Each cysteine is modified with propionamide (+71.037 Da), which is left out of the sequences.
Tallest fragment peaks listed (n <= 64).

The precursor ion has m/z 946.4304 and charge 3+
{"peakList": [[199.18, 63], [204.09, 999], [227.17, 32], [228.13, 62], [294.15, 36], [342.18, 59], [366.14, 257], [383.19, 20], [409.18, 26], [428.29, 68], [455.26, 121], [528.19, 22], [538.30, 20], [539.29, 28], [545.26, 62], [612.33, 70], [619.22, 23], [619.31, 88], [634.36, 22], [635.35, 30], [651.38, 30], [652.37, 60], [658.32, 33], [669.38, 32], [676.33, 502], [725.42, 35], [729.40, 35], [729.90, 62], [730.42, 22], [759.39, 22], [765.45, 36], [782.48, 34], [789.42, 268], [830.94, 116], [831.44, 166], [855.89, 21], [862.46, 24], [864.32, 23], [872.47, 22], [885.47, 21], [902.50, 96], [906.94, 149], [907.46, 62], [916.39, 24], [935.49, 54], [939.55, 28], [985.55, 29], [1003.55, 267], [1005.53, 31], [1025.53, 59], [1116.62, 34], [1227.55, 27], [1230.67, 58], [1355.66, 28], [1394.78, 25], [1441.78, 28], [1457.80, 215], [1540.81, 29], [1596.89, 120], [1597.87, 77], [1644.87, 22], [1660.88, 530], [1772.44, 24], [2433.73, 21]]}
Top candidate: LNN(+1378.48)ITIIGPLDM(+15.99)K picked at isotope +1 90%
Monoisotopic mass: 2835.2716 Da; Intensity explained: 79%; From protein: Transmembrane protein 106B (TMEM106B, Q9NUM4); Protein positions: 181-193; Taxon: Homo sapiens; Measured neutral mass: 2836.269 Da (M+1 peak)
Interpreted peaks: oxonium HexNAc = 204.09; Y1 = 1660.88; y6 = 676.33; y7 = 789.42; y9 = 1003.55; oxonium HexHexNAc = 366.14; Y0 = 1457.80; Y1(2+) 13C = 831.44; b4 = 455.26; Y1(2+) = 830.94; y8 = 902.50; y5 = 619.31; y6-CH4SO = 612.33; int(II-CO) = 199.18; Y0(2+) 13C = 729.90; b2 = 228.13; b6-NH3 = 652.37; b3 = 342.18; y11 = 1230.67; b7-NH3 = 765.45; y2 = 294.15; y7-CH4SO = 725.42; Y0(2+) = 729.40; b7 = 782.48; y6-H2O = 658.32; int(II) = 227.17; b6 = 669.38; b6-H2O = 651.38; y9-CH4SO = 939.55; b5-NH3 = 539.29; y3 = 409.18; oxonium Hex2HexNAc = 528.19; y8-NH3 = 885.47; b5-H2O = 538.30; int(GPLD) = 383.19

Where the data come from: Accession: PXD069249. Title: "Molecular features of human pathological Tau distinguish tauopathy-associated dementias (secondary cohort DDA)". Taxonomy: Homo sapiens. Sample conditions: material: brain tissue, Brodmann area 39; extract: sarkosyl-insoluble fraction; clinical group: progressive supranuclear palsy. Peptides were generated by digestion with trypsin. Measured on Q Exactive HF (HCD).